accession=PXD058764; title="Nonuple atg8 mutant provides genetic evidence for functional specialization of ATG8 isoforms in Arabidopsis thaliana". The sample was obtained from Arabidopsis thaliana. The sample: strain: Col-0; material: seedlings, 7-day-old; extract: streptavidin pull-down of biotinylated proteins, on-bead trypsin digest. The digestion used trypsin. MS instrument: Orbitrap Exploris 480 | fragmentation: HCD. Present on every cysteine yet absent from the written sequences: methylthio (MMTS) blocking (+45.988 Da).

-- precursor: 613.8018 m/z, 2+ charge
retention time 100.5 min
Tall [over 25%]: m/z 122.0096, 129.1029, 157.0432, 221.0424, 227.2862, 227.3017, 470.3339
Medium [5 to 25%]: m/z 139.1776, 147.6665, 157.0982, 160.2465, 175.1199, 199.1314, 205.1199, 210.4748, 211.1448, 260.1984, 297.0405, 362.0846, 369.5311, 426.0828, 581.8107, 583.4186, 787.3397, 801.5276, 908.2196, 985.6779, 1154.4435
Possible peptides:
#1 M(ox)CEAFIPLLK (very strong)
Modified residues: oxidation on M1; Molecular formula: C55H91N11O14S3; Theoretical neutral mass: 1225.5909 Da; Precursor mass error: -1.5 ppm; Cleavages seen: 5 of 9; Measured neutral mass: 1225.589 Da; Stretches of unproven order: M1-C2, A4-F5, P7-L8, L9-K10
Fragment ions: y2 (260.1984), y4 (470.3339), y5 (583.4186), y7 (801.5276), b2 (297.0405), b3 (426.0828), y1-18 (129.1029), b3-64 (362.0846)